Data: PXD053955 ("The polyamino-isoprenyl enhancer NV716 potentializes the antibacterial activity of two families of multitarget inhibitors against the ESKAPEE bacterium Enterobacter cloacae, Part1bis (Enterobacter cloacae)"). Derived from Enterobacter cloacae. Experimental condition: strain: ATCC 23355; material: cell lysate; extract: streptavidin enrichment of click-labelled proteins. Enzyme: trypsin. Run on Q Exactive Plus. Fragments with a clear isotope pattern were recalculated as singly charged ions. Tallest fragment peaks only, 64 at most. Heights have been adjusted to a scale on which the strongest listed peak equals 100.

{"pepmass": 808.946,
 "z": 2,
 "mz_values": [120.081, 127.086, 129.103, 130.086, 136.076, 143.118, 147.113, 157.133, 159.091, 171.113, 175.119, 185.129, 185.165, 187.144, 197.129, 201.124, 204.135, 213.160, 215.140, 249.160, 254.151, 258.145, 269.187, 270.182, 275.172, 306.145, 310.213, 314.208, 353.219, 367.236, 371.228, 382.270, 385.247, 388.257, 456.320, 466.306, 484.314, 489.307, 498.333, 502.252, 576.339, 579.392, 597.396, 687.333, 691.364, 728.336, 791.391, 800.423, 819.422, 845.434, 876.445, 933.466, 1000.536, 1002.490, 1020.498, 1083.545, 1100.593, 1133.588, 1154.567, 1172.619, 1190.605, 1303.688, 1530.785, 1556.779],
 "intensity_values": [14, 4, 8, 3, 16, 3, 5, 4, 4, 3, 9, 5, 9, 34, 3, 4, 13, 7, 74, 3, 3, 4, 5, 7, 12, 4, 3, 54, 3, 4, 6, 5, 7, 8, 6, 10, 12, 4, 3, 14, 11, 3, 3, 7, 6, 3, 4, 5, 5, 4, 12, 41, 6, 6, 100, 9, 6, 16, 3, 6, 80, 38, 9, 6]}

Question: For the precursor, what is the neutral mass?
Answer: The m/z less the proton mass (1.00728), all multiplied by 2, is 1615.877 Da.

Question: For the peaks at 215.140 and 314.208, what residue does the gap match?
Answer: Gap 99.068: valine (V), residue mass 99.068.

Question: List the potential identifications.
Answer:
* TLVLGISGGQDSTLAGK - confident

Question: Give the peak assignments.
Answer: y1 at 147.113; y2 at 204.135; y3 at 275.172; y4 at 388.257; y5 at 489.307; y6 at 576.339; y7 at 691.364; y8 at 819.422; y9 at 876.445; y10 at 933.466; y11 at 1020.498; y12 at 1133.588; y13 at 1190.605; y14 at 1303.688; b2 at 215.140; b3 at 314.208; b5 at 484.314; b6 at 597.396; y1-H2O at 129.103; y1-NH3 at 130.086; y3-NH3 at 258.145; y4-NH3 at 371.228; y11-H2O at 1002.490; b2-H2O at 197.129; b5-H2O at 466.306; b6-H2O at 579.392; a2 at 187.144; a5 at 456.320; int. LG-CO at 143.118; int. LA-CO at 157.133; int. LG at 171.113; int. LA at 185.129; int. LV-CO at 185.165; int. IS at 201.124; int. LV at 213.160; int. VLG at 270.182

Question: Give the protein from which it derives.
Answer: NH(3)-dependent NAD(+) synthetase (nadE, A0A7H8ULC2), residues 42 to 58.

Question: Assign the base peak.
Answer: What appears at m/z 1020.498 is y11, namely the last 11 residues (SGGQDSTLAGK), charge 1+.